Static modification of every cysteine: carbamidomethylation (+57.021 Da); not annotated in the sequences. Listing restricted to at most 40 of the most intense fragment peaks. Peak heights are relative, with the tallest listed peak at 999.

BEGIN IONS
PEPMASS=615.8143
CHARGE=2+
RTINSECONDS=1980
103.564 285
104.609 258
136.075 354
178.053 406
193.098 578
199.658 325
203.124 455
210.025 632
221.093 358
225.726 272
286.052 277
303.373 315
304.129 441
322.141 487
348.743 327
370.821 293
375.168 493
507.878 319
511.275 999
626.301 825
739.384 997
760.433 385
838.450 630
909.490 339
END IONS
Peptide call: GYTAVLDGHAAR
Probability: 99%
Elemental formula: C53H83N17O17
Error: -1.0 ppm
Intensity explained: 59%
Bond coverage: 6 of 11
Order not shown by the fragments: G1-Y2, G8-R12
Fragment annotation:
511.275	y(5)
626.301	y(6)
739.384	y(7)
838.450	y(8)
909.490	y(9)
221.093	b(2)
322.141	b(3)
304.129	b(3)-H2O
375.168	b(4)-H2O
193.098	a(2)
136.075	imm Y

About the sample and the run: The peptides come from proteins digested with trypsin. Tandem mass spectra were obtained on Q Exactive by means of HCD fragmentation.